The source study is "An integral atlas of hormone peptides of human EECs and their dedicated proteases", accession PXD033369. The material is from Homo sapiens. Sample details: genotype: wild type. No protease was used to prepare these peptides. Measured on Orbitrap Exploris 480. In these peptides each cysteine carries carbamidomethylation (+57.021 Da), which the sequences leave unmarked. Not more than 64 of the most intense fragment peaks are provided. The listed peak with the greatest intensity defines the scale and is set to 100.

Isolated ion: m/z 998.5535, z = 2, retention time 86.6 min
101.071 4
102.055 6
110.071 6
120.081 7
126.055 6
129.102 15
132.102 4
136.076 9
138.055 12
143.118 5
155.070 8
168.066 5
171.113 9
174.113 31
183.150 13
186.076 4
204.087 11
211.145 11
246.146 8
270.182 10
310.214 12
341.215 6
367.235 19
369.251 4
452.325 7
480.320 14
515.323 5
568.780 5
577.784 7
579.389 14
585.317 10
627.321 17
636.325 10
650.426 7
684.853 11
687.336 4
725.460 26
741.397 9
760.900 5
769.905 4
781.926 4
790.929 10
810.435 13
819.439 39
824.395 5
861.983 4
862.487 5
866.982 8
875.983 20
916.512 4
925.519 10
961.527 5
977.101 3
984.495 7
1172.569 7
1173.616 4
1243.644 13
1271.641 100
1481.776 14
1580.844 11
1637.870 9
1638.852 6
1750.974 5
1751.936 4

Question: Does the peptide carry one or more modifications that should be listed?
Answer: None to report.

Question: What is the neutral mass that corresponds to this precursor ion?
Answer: With 1.00728 as the proton mass, (m/z − 1.00728) × 2 = 1995.092 Da.

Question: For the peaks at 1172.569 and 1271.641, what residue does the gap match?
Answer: Observed difference: 99.072. Matching residue: valine (V). Residue mass: 99.068.

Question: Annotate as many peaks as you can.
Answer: 246.146 is y3 +VAG, 515.323 is y6 +VGI, 725.460 is y8 +PI, 585.317 is b4, 984.495 is b8, 1172.569 is b10 +ST, 1271.641 is b11 +V, 636.325 is b11^2, 684.853 is b12^2 +P, 1481.776 is b13 +I, 741.397 is b13^2, 1580.844 is b14 +V, 790.929 is b14^2, 1637.870 is b15 +G, 819.439 is b15^2, 875.983 is b16^2 +I, 925.519 is b17^2 +V, 577.784 is b10-H2O^2, 627.321 is b11-H2O^2, 781.926 is b14-H2O^2, 810.435 is b15-H2O^2, 866.982 is b16-H2O^2, 916.512 is b17-H2O^2, 1243.644 is a11, 143.118 is int GI-CO, 171.113 is int GI, 183.150 is int PI-CO, 211.145 is int PI, 270.182 is int IVG, 310.214 is int VPI, 367.235 is int PIVG, 369.251 is int VGIV, 480.320 is int PIVGI, 579.389 is int PIVGIV, 101.071 is imm(Q), 102.055 is imm(E)

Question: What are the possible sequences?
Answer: LRWEPSSQSTVPIVGIVAG
Conf.: 0.99

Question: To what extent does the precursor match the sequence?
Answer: Theoretical m/z 998.5467; mass error +6.8 ppm.

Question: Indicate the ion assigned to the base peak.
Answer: It is b11 at m/z 1271.641: the first 11 residues (LRWEPSSQSTV), charge 1+.